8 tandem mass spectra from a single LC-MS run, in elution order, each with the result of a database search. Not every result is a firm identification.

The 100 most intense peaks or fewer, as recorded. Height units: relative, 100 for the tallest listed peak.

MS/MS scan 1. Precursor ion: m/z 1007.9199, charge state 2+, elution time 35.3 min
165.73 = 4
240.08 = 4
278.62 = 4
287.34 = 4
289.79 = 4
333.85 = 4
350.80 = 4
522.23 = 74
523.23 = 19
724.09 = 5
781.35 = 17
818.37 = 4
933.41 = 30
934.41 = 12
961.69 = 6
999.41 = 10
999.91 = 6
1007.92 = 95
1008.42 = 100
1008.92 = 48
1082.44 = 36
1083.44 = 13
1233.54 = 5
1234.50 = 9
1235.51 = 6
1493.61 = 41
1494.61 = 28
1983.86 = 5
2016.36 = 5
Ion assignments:
781.35,y9
1082.44,y12 +GED
1493.61,y16
522.23,b4
818.37,b7 +PAQ
933.41,b8 +N(deam)
1234.50,b11 +GED
999.41,parent-NH3(2+)
1007.92,parent(2+)
523.23,b4 M+1
934.41,b8 M+1
999.91,parent-NH3(2+) M+1
1008.42,parent(2+) M+1
1008.92,parent(2+) M+2
1083.44,y12 M+1
1235.51,b11 M+1
1494.61,y16 M+1
Call: RYSDPAQN(deam)GEDSSGSGGSSR
Assignment confidence: tentative, 60%

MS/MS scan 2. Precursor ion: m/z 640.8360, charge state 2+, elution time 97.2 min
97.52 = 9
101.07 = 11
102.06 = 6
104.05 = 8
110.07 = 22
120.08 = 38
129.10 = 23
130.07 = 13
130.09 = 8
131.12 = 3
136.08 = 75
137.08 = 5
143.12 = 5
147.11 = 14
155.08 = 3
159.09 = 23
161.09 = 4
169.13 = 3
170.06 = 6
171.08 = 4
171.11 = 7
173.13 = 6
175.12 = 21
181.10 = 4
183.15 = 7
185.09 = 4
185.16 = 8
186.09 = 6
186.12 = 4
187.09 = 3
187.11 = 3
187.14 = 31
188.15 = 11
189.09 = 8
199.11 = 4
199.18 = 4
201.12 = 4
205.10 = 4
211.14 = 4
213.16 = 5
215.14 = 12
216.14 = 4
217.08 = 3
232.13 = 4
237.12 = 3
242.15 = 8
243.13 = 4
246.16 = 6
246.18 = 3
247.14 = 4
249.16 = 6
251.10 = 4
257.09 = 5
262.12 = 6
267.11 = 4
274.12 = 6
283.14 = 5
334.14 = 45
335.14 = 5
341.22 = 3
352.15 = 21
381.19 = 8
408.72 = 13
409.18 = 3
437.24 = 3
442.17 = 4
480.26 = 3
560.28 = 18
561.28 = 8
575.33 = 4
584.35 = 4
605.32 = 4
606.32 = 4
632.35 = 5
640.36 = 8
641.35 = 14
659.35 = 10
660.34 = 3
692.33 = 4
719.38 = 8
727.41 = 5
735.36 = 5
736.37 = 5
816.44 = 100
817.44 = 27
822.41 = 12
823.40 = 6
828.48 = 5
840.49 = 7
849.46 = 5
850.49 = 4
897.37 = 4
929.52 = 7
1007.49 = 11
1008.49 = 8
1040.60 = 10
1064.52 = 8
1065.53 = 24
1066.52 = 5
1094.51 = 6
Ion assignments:
175.12,y1 +R
575.33,y5
632.35,y6 +G
719.38,y7 +S
816.44,y8 +P
408.72,y8(2+)
929.52,y9 +L
189.09,b2 +TS
352.15,b3 +Y
1007.49,b10
171.08,b2-H2O
334.14,b3-H2O
161.09,a2
120.08,F immonium
136.08,Y immonium
137.08,Y immonium M+1
335.14,b3-H2O M+1
817.44,y8 M+1
1008.49,b10 M+1
Call: TSYLPSGGPFVR
Assignment confidence: firm, 99%
Theoretical neutral mass: 1279.6561 Da
Precursor mass error: +1.1 ppm
Share of listed intensity explained: 41%
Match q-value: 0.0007
Peptide ends: one end was not made by the enzyme

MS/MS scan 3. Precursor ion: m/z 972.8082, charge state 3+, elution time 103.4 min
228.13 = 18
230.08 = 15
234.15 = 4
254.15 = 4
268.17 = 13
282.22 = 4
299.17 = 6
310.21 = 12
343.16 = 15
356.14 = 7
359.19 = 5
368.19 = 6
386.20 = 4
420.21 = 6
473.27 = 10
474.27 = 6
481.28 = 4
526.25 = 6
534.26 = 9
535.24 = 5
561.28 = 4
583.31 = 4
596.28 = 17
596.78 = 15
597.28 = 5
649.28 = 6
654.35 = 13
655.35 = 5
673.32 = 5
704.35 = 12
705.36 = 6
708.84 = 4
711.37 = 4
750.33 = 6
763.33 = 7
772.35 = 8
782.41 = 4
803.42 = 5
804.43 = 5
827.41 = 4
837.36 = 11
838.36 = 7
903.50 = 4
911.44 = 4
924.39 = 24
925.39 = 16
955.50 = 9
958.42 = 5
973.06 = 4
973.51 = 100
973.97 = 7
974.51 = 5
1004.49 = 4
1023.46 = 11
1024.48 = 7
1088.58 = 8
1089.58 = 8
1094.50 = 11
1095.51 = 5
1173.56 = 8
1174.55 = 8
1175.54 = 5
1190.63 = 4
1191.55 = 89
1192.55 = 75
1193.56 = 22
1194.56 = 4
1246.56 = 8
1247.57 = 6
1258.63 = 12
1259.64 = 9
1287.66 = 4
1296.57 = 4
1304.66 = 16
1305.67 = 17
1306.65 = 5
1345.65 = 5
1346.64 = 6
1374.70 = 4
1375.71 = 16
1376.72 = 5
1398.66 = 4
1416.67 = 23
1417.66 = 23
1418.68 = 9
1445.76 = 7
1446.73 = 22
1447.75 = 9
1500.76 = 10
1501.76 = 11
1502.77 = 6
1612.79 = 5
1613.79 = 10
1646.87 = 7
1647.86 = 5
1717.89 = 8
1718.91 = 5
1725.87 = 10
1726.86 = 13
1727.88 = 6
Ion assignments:
234.15,y2 +SK
420.21,y4 +GE
535.24,y5 +N(deam)
649.28,y6 +N
750.33,y7 +T
837.36,y8 +S
924.39,y9 +S
1023.46,y10 +V
1094.50,y11 +A
1191.55,y12 +P
596.28,y12(2+)
1500.76,y15 +PVI
230.08,b2 +DN
343.16,b3 +L
763.33,b6 +YEQ
1246.56,b10
673.32,b11(2+) +V
1416.67,b12 +A
708.84,b12(2+)
1612.79,b14 +PV
1725.87,b15 +I
827.41,y17-NH3(2+)
1004.49,y20-H2O(2+)
1398.66,b12-H2O
228.13,internal-NL
268.17,internal-VAP
310.21,internal-PVI
356.14,internal-PEE
368.19,internal-EQK-H2O
386.20,internal-EQK
526.25,internal-PEEVA
534.26,internal-LYEQ
596.78,y12(2+) M+1
597.28,y12(2+) M+2
838.36,y8 M+1
925.39,y9 M+1
1024.48,y10 M+1
1095.51,y11 M+1
1192.55,y12 M+1
1193.56,y12 M+2
1194.56,y12 M+3
1247.57,b10 M+1
1417.66,b12 M+1
1418.68,b12 M+2
1501.76,y15 M+1
1502.77,y15 M+2
Call: DNLYEQKPEEVAPVIPAVSSTNN(deam)GESK
Assignment confidence: fair, 80%
Alternatives: DNLYEQKPEEVAPVIPAVSSTN(deam)NGESK, speculative, 20%
Positional isomers that this scan does not fully resolve.
Protein match: Probable ADP-ribosylation factor GTPase-activating protein AGD8 (AGD8, Q8H100)
Species: Arabidopsis thaliana

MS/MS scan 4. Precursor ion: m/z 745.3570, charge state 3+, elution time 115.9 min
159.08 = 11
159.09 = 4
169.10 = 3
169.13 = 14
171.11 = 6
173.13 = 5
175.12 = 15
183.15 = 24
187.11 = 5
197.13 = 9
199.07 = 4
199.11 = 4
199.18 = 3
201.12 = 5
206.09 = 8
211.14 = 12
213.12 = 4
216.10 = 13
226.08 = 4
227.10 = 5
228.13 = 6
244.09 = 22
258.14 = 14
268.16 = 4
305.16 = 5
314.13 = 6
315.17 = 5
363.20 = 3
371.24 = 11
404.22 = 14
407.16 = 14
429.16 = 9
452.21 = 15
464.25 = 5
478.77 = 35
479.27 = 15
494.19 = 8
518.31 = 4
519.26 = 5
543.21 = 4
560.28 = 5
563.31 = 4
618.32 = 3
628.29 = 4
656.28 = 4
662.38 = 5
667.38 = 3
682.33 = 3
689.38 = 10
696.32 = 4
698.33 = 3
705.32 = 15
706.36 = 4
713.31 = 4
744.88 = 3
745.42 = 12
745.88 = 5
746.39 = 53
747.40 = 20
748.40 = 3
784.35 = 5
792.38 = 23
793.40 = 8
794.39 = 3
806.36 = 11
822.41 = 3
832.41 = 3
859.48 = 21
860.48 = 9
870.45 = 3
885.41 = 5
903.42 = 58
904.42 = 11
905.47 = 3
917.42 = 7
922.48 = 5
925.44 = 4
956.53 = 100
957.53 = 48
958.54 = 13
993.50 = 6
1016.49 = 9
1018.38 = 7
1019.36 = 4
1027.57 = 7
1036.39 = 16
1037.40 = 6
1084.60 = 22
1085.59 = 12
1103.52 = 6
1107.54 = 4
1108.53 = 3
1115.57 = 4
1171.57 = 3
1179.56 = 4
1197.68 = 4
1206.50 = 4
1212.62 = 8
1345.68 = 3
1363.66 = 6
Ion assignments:
175.12,y1 +R
371.24,y3 +PV
518.31,y4 +F
689.38,y6 +GN
859.48,y8 +LG
956.53,y9 +P
478.77,y9(2+)
1027.57,y10 +A
1084.60,y11 +G
1197.68,y12 +L
870.45,y18(2+)
244.09,b2 +NE
407.16,b3 +Y
494.19,b4 +S
1036.39,b10
1206.50,b12 +LG
226.08,b2-H2O
1018.38,b10-H2O
1019.36,b10-NH3
216.10,a2
228.13,internal-GGL
268.16,internal-PLG
314.13,internal-SPE
543.21,internal-PESDGG
479.27,y9(2+) M+1
860.48,y8 M+1
957.53,y9 M+1
958.54,y9 M+2
1085.59,y11 M+1
Call: NEYSPESDGGLGAPLGGNFPVR isolated at M+1
Assignment confidence: firm, 99%
Theoretical neutral mass: 2232.0447 Da
Share of listed intensity explained: 44%
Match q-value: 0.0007

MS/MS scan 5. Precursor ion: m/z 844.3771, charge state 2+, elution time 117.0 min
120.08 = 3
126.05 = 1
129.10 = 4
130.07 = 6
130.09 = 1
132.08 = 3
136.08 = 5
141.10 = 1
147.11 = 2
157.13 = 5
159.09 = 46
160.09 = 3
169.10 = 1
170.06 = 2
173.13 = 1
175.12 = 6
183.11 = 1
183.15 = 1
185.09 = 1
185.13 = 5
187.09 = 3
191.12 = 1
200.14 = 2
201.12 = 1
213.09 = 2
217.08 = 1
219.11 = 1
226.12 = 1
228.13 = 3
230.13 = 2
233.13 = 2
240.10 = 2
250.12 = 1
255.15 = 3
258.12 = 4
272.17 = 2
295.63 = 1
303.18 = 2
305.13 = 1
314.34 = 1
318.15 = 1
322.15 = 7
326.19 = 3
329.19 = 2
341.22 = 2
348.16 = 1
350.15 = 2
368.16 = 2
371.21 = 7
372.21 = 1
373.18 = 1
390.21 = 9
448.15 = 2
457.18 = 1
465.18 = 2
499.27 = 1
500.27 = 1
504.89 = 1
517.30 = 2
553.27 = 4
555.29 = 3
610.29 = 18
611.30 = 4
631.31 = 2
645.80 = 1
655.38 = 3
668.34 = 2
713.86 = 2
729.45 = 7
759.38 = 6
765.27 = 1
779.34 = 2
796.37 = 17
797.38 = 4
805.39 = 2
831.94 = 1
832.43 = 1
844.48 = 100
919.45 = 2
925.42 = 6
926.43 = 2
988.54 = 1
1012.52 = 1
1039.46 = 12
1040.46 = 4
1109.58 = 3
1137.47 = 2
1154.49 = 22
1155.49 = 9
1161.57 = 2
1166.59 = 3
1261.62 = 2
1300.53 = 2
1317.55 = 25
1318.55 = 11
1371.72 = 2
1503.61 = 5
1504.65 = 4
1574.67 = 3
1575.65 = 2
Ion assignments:
175.12,y1 +R
303.18,y2 +Q
390.21,y3 +S
553.27,y4 +Y
610.29,y5 +G
796.37,y6 +W
925.42,y7 +E
1039.46,y8 +N
1154.49,y9 +D
1317.55,y10 +Y
1574.67,y12 +AW
185.13,b2 +IA
371.21,b3 +W
373.18,y3-NH3
779.34,y6-NH3
1137.47,y9-NH3
1300.53,y10-NH3
157.13,a2
230.13,internal-AW-CO
258.12,internal-AW
322.15,internal-WY-CO
350.15,internal-WY
465.18,internal-WYD
136.08,Y immonium
159.09,W immonium
160.09,W immonium M+1
611.30,y5 M+1
797.38,y6 M+1
926.43,y7 M+1
1040.46,y8 M+1
1155.49,y9 M+1
1318.55,y10 M+1
Call: IAWYDNEWGYSQR
Assignment confidence: firm, 99%
Theoretical neutral mass: 1686.7427 Da
Precursor mass error: -1.8 ppm
Share of listed intensity explained: 52%
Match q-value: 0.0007
Peptide ends: one end was not made by the enzyme

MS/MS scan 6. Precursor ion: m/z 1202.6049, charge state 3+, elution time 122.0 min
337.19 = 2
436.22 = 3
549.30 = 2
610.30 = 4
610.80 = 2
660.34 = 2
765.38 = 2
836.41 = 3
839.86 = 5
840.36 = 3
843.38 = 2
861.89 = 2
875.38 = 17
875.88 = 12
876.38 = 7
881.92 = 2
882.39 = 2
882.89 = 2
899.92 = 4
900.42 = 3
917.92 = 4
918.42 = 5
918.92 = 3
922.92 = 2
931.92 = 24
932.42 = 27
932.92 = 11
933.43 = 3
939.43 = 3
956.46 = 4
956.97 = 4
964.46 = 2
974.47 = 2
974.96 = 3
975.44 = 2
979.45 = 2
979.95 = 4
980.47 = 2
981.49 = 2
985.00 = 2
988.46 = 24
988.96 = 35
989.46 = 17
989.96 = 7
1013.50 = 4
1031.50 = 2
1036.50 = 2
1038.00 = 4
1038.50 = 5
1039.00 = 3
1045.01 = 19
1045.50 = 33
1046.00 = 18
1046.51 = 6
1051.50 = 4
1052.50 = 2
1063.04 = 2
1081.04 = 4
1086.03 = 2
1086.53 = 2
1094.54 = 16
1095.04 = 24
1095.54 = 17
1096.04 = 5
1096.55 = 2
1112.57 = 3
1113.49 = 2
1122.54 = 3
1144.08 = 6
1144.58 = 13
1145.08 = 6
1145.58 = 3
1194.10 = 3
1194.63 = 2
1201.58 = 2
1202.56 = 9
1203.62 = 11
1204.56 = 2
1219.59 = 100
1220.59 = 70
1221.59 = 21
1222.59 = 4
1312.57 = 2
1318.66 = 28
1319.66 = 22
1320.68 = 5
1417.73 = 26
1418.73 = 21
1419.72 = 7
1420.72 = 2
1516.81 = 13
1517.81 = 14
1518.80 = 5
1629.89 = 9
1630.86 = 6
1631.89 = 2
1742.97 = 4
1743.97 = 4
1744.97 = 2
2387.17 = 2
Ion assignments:
436.22,y4
549.30,y5 +I
765.38,y7 +SE
836.41,y8 +A
964.46,y9 +Q
1051.50,y10 +S
1122.54,y11 +A
1219.59,y12 +P
610.30,y12(2+)
1318.66,y13 +V
1417.73,y14 +V
1516.81,y15 +V
1629.89,y16 +L
1742.97,y17 +L
1113.49,b10
1312.57,b12 +AQ
839.86,b15(2+) +HND
875.38,b16(2+) +A
931.92,b17(2+) +I
988.46,b18(2+) +L
1045.01,b19(2+) +L
1094.54,b20(2+) +V
1144.08,b21(2+) +V
660.34,y6-H2O
922.92,b17-H2O(2+)
979.45,b18-H2O(2+)
979.95,b18-NH3(2+)
1036.50,b19-NH3(2+)
1086.03,b20-NH3(2+)
610.80,y12(2+) M+1
840.36,b15(2+) M+1
875.88,b16(2+) M+1
876.38,b16(2+) M+2
932.42,b17(2+) M+1
932.92,b17(2+) M+2
933.43,b17(2+) M+3
988.96,b18(2+) M+1
989.46,b18(2+) M+2
989.96,b18(2+) M+3
1045.50,b19(2+) M+1
1046.00,b19(2+) M+2
1046.51,b19(2+) M+3
1052.50,y10 M+1
1086.53,b20-NH3(2+) M+1
1095.04,b20(2+) M+1
1095.54,b20(2+) M+2
1096.04,b20(2+) M+3
1144.58,b21(2+) M+1
1145.08,b21(2+) M+2
1145.58,b21(2+) M+3
1220.59,y12 M+1
1221.59,y12 M+2
1222.59,y12 M+3
1319.66,y13 M+1
1320.68,y13 M+2
1418.73,y14 M+1
1419.72,y14 M+2
1420.72,y14 M+3
1517.81,y15 M+1
1743.97,y17 M+1
1744.97,y17 M+2
Call: IVDDSM(ox)IGEHAQHNDAILLVVVPASQASEISSSR isolated at M+1
Assignment confidence: good, 95%
Theoretical neutral mass: 3603.7839 Da
Share of listed intensity explained: 86%
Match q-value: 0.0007

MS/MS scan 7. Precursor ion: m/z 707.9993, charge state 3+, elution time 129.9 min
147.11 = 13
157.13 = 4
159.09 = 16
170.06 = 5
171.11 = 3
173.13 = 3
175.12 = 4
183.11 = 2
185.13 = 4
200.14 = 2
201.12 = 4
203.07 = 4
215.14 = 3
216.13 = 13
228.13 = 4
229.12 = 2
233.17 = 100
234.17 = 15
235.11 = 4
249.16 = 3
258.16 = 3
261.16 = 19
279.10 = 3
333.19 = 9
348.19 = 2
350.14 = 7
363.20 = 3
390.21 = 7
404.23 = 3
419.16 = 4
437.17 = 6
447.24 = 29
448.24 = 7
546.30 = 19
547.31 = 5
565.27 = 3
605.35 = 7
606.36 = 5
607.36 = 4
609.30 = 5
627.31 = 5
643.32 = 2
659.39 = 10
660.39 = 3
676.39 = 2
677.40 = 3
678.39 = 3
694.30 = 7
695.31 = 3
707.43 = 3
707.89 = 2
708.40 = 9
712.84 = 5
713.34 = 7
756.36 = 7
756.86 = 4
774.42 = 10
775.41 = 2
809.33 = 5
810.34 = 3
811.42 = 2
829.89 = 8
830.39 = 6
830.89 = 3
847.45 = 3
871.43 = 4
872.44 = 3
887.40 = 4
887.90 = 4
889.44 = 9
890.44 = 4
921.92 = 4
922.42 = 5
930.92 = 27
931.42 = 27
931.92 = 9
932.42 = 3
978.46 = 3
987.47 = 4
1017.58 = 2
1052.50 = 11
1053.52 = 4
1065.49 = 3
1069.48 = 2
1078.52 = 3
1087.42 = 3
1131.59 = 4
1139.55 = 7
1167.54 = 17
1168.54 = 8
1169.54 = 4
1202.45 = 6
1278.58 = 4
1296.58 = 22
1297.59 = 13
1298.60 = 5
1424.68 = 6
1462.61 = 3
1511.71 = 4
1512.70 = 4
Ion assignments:
147.11,y1 +K
333.19,y2 +W
390.21,y3 +G
447.24,y4 +G
546.30,y5 +V
659.39,y6 +I
774.42,y7 +D
889.44,y8 +D
1052.50,y9 +Y
1167.54,y10 +D
1296.58,y11 +E
1424.68,y12 +K
712.84,y12(2+)
1511.71,y13 +S
756.36,y13(2+)
829.89,y14(2+) +F
887.40,y15(2+) +D
930.92,y16(2+) +S
987.47,y17(2+) +I
261.16,b2 +FI
348.19,b3 +S
1069.48,b9
1462.61,b12 +YDD
871.43,y8-H2O
1278.58,y11-H2O
921.92,y16-H2O(2+)
978.46,y17-H2O(2+)
233.17,a2
173.13,internal-IS-CO
183.11,internal-IS-H2O
201.12,internal-IS
203.07,internal-SD
216.13,internal-SK
229.12,internal-DI
235.11,internal-FS
279.10,internal-DY
350.14,internal-SDF
363.20,internal-FSK
437.17,internal-SDFS
159.09,W immonium
234.17,a2 M+1
448.24,y4 M+1
547.31,y5 M+1
660.39,y6 M+1
713.34,y12(2+) M+1
756.86,y13(2+) M+1
830.39,y14(2+) M+1
830.89,y14(2+) M+2
872.44,y8-H2O M+1
887.90,y15(2+) M+1
890.44,y8 M+1
922.42,y16-H2O(2+) M+1
931.42,y16(2+) M+1
931.92,y16(2+) M+2
932.42,y16(2+) M+3
1053.52,y9 M+1
1168.54,y10 M+1
1169.54,y10 M+2
1297.59,y11 M+1
1298.60,y11 M+2
1512.70,y13 M+1
Call: FISDFSKEDYDDIVGGWK isolated at M+1
Assignment confidence: firm, 99%
Theoretical neutral mass: 2119.9739 Da
Share of listed intensity explained: 79%
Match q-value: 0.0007

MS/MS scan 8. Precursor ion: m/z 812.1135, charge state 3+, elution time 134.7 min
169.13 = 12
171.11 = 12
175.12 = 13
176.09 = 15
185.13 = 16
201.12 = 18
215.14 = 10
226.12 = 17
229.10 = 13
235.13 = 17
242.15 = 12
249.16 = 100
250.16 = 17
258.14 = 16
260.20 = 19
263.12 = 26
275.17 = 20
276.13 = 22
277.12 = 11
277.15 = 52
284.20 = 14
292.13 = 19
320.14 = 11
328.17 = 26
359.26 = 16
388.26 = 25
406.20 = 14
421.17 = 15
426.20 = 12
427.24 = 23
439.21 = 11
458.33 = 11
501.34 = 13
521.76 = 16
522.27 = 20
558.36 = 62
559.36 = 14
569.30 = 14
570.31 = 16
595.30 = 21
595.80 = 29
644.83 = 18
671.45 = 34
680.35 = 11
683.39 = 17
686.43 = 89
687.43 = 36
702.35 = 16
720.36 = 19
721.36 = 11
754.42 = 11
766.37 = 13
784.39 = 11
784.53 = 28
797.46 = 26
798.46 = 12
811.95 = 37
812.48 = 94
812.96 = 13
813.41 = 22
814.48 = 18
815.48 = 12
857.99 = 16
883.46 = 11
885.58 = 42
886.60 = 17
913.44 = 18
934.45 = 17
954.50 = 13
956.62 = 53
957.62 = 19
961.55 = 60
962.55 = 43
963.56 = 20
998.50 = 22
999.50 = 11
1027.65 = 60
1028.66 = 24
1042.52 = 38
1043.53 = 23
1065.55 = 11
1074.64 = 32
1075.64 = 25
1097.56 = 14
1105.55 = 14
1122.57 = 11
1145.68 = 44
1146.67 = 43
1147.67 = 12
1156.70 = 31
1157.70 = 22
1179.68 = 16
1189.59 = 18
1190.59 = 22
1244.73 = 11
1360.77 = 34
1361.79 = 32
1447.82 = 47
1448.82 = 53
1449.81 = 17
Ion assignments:
260.20,y2 +LK
359.26,y3 +V
458.33,y4 +V
686.43,y6 +PM
814.48,y7 +Q
961.55,y8 +F
1074.64,y9 +L
1145.68,y10 +A
277.15,b2 +IY
406.20,b3 +E
720.36,b6 +GKE
1042.52,b9 +PPQ
521.76,b9(2+)
1189.59,b10 +F
595.30,b10(2+)
644.83,b11(2+) +V
680.35,b12(2+) +A
797.46,y7-NH3
249.16,a2
284.20,internal-VAL
328.17,internal-PMV
427.24,internal-PMVV
569.30,internal-PPQFV
250.16,a2 M+1
522.27,b9(2+) M+1
570.31,internal-PPQFV M+1
595.80,b10(2+) M+1
687.43,y6 M+1
721.36,b6 M+1
798.46,y7-NH3 M+1
962.55,y8 M+1
963.56,y8 M+2
1043.53,b9 M+1
1075.64,y9 M+1
1146.67,y10 M+1
1147.67,y10 M+2
1190.59,b10 M+1
Call: IYEGKEPPQFVALFQPMVVLK isolated at M+1
Assignment confidence: firm, 99%
Theoretical neutral mass: 2432.3178 Da
Share of listed intensity explained: 43%
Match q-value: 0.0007

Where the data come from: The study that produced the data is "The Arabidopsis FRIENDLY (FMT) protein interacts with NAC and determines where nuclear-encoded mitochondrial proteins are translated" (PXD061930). Origin (species): Arabidopsis thaliana. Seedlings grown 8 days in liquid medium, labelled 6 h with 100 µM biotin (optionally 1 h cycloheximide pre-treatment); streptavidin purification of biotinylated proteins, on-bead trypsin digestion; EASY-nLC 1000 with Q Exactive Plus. Recorded for this sample: material: seedlings; time: 8 days growth, 6 h biotin labelling; medium: liquid medium; extract: streptavidin-purified biotinylated proteins, on-bead trypsin digest. Proteins were subjected to digestion with trypsin. What were the spectra measured on? Q Exactive Plus.